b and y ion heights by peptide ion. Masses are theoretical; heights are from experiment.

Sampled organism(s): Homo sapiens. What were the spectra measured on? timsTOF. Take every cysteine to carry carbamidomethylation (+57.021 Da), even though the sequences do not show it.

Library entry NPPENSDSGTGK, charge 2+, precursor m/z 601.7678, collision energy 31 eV
Mz 212.103 Int 999 b2
Mz 449.235 Int 916 y5
Mz 651.294 Int 593 y7
Mz 765.337 Int 510 y8
Mz 898.354 Int 406 b9
Mz 991.433 Int 666 y10

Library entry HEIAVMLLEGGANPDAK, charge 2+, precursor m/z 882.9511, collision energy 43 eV
Mz 218.150 Int 98 y2
Mz 267.109 Int 999 b2
Mz 333.177 Int 633 y3
Mz 380.193 Int 616 b3
Mz 430.230 Int 508 y4
Mz 451.230 Int 660 b4
Mz 544.273 Int 883 y5
Mz 550.298 Int 820 b5
Mz 672.331 Int 455 y7
Mz 681.339 Int 437 b6
Mz 729.353 Int 722 y8
Mz 794.423 Int 955 b7
Mz 858.395 Int 642 y9
Mz 907.507 Int 812 b8
Mz 971.479 Int 571 y10
Mz 1036.550 Int 526 b9
Mz 1084.563 Int 196 y11
Mz 1093.571 Int 312 b10
Mz 1150.593 Int 89 b11
Mz 1215.604 Int 89 y12
Mz 1221.630 Int 446 b12
Mz 1314.672 Int 232 y13
Mz 1498.793 Int 89 y15

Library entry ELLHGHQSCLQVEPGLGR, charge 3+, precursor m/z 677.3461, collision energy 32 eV
Mz 250.153 Int 688 y5 2+
Mz 402.246 Int 347 y4
Mz 451.728 Int 317 b8 2+
Mz 493.277 Int 353 b4
Mz 499.299 Int 999 y5
Mz 531.743 Int 859 b9 2+
Mz 588.285 Int 707 b10 2+
Mz 628.341 Int 560 y6
Mz 652.314 Int 366 b11 2+
Mz 687.357 Int 67 b6
Mz 701.848 Int 883 b12 2+
Mz 727.410 Int 542 y7
Mz 766.370 Int 554 b13 2+
Mz 815.416 Int 579 b7
Mz 837.910 Int 798 y15 2+
Mz 855.468 Int 366 y8
Mz 894.452 Int 579 y16 2+
Mz 902.448 Int 55 b8
Mz 968.552 Int 305 y9

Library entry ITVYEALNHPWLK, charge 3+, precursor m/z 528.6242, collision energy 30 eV
Mz 454.261 Int 999 y7 2+
Mz 543.329 Int 870 y4
Mz 635.833 Int 858 y10 2+
Mz 677.350 Int 717 b6
Mz 794.431 Int 529 y6
Mz 907.515 Int 482 y7
Mz 978.552 Int 540 y8
Mz 1107.595 Int 317 y9
Mz 1270.658 Int 411 y10

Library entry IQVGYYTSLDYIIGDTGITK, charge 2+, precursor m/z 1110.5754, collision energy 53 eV
Mz 242.150 Int 838 b2
Mz 398.240 Int 919 b4
Mz 418.266 Int 999 y4
Mz 634.341 Int 379 y6
Mz 691.362 Int 126 y7
Mz 724.366 Int 700 b6
Mz 804.446 Int 678 y8
Mz 917.530 Int 299 y9
Mz 1496.784 Int 436 y14

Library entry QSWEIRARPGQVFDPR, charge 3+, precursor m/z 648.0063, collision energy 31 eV
Mz 458.238 Int 627 y8 2+
Mz 514.275 Int 209 b8 2+
Mz 534.267 Int 674 y4
Mz 633.336 Int 596 y5
Mz 644.304 Int 395 b5
Mz 649.857 Int 999 y11 2+
Mz 770.921 Int 859 y13 2+
Mz 800.405 Int 209 b6
Mz 818.416 Int 480 y7
Mz 915.468 Int 387 y8
Mz 1027.543 Int 813 b8

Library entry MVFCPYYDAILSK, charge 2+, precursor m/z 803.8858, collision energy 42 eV
Mz 347.229 Int 999 y3
Mz 378.185 Int 908 b3
Mz 538.215 Int 545 b4
Mz 635.268 Int 282 b5
Mz 646.377 Int 262 y6
Mz 798.331 Int 444 b6
Mz 809.440 Int 737 y7
Mz 961.395 Int 555 b7
Mz 972.504 Int 504 y8
Mz 1069.556 Int 908 y9
Mz 1229.587 Int 717 y10
Mz 1376.656 Int 222 y11

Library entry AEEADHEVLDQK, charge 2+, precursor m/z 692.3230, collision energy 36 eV
Mz 503.282 Int 999 y4
Mz 602.351 Int 572 y5
Mz 653.253 Int 521 b6
Mz 731.393 Int 589 y6
Mz 782.295 Int 572 b7
Mz 881.364 Int 743 b8
Mz 994.448 Int 666 b9
Mz 1109.475 Int 461 b10

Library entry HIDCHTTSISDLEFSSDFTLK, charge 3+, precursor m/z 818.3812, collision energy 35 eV
Mz 260.197 Int 497 y2
Mz 332.137 Int 614 b5 2+
Mz 382.661 Int 737 b6 2+
Mz 433.185 Int 999 b7 2+
Mz 476.701 Int 452 b8 2+
Mz 508.313 Int 385 y4
Mz 526.208 Int 491 b4
Mz 533.243 Int 508 b9 2+
Mz 576.759 Int 854 b10 2+
Mz 623.340 Int 206 y5
Mz 634.272 Int 731 b11 2+
Mz 663.267 Int 279 b5
Mz 690.814 Int 703 b12 2+
Mz 710.372 Int 301 y6
Mz 755.336 Int 770 b13 2+
Mz 797.404 Int 385 y7
Mz 828.870 Int 374 b14 2+
Mz 865.362 Int 318 b7
Mz 944.472 Int 352 y8
Mz 1073.515 Int 123 y9
Mz 1101.997 Int 435 y19 2+
Mz 1186.599 Int 312 y10
Mz 1301.626 Int 234 y11
Mz 1380.621 Int 262 b12
Mz 1388.658 Int 290 y12

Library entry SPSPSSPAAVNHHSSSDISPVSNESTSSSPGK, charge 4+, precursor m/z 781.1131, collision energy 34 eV
Mz 562.283 Int 86 y6
Mz 638.804 Int 836 y13 2+
Mz 663.331 Int 567 y7
Mz 750.363 Int 692 y8
Mz 823.364 Int 999 b17 2+
Mz 879.405 Int 490 y9
Mz 879.906 Int 547 b18 2+
Mz 881.436 Int 250 b10
Mz 923.422 Int 797 b19 2+
Mz 993.448 Int 183 y10
Mz 1080.480 Int 490 y11

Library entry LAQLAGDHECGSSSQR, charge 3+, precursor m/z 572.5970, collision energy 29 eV
Mz 313.187 Int 250 b3
Mz 426.271 Int 847 b4
Mz 477.242 Int 455 y4
Mz 524.217 Int 519 y9 2+
Mz 564.274 Int 509 y5
Mz 610.241 Int 500 y11 2+
Mz 621.295 Int 377 y6
Mz 645.760 Int 901 y12 2+
Mz 702.302 Int 480 y13 2+
Mz 707.307 Int 617 b14 2+
Mz 766.331 Int 372 y14 2+
Mz 781.326 Int 999 y7
Mz 801.850 Int 774 y15 2+
Mz 910.368 Int 152 y8
Mz 1047.427 Int 401 y9